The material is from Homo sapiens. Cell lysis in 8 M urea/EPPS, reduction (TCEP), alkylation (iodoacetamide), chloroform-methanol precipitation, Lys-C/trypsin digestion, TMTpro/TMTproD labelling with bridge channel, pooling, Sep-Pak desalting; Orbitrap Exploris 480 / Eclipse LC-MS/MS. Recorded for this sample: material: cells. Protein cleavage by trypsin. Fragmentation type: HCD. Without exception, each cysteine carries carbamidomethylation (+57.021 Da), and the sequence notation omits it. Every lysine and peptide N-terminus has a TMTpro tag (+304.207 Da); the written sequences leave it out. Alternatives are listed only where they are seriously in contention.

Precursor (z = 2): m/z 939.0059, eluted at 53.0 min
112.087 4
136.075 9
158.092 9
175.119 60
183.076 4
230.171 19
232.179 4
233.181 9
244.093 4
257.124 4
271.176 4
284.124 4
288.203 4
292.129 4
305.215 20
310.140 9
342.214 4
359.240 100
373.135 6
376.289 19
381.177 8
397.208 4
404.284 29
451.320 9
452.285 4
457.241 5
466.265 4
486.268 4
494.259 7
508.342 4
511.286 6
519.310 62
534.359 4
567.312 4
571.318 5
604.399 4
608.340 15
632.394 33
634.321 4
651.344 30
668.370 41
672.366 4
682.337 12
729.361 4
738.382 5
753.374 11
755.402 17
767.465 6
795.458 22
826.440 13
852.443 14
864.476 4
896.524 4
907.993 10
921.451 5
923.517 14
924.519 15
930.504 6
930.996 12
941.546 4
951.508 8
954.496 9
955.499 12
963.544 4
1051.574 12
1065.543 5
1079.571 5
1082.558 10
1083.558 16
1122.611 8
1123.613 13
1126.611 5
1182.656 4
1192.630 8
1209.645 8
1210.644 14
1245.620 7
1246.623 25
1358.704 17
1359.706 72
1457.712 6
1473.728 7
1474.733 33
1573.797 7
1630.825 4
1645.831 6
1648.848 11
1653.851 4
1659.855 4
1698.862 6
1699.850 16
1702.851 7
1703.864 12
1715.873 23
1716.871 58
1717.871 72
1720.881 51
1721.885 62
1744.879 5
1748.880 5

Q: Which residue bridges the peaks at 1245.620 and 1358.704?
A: The separation is 113.084, consistent with leucine or isoleucine (L/I) at residue mass 113.084.

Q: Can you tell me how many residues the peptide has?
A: Residue count: 14.

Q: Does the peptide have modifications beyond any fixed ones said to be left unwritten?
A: No, none to report.

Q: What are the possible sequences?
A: {"VDLYQQASPPDALR": "99%"}

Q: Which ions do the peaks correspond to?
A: imm R-NH3 112.087, imm Y 136.075, y1-NH3 158.092, y1 175.119, internal QQ 257.124, y2-NH3 271.176, internal PDA 284.124, y2 288.203, internal YQ 292.129, intact tag 305.215, internal PPD 310.140, y3-NH3 342.214, y3 359.240, a1 376.289, internal PPDA 381.177, internal PDAL 397.208, b1 404.284, y4-NH3 457.241, internal PPDAL 494.259, b2 519.310, y5 571.318, a3 604.399, b3 632.394, y6-NH3 651.344, y6 668.370, y7-NH3 738.382, y7 755.402, a4 767.465, b4 795.458, y8 826.440, b5 923.517, b5 M+1 924.519, p-NH3^2 930.504, y9 954.496, b6 1051.574, y10 1082.558, b7 1122.611, b8 1209.645, y11 1245.620, y12 1358.704, y13 1473.728